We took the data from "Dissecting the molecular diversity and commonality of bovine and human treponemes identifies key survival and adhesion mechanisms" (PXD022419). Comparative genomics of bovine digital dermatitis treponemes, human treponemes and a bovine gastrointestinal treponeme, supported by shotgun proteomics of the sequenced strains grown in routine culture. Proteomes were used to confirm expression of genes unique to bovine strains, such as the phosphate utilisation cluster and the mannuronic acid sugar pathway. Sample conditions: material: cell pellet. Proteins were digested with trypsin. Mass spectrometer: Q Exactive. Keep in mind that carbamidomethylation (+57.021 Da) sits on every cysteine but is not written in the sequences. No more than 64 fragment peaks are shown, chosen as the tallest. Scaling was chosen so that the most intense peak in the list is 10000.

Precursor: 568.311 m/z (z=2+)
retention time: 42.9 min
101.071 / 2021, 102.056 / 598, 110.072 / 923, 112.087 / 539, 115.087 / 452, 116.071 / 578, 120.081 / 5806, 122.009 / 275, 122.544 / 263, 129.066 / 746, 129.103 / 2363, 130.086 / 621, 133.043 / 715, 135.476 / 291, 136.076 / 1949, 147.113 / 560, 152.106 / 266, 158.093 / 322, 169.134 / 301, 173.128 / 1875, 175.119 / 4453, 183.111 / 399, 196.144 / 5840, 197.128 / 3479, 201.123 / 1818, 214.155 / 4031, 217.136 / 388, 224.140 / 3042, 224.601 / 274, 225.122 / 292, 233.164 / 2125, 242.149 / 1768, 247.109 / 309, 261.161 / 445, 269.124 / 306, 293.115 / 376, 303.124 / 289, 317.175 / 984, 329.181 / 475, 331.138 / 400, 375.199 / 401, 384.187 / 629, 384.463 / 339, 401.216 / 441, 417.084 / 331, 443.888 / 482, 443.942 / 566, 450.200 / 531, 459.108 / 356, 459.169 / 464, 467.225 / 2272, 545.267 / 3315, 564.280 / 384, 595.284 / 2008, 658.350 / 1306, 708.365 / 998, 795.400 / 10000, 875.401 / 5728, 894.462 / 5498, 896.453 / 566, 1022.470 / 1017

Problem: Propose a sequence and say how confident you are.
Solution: QLVSLQYER
Reliability: almost certain
Alternatives: n/a

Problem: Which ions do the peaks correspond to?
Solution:
101.071: a1
102.056: immonium E
112.087: immonium R-NH3
136.076: immonium Y
158.093: y1-NH3
173.128: int SL-CO
175.119: y1
183.111: int SL-H2O
201.123: int SL
214.155: a2
224.140: b2-H2O
225.122: b2-NH3
242.149: b2
293.115: int YE
329.181: int SLQ
450.200: y3-NH3
467.225: y3
595.284: y4
708.365: y5
795.400: y6
894.462: y7
Further peaks fit a co-eluting peptide: IFGCIGSPER/2 at m/z 568.28, with b2 261.161, y3 401.216, y5 545.267, y6 658.350, y8 875.401, y9 1022.470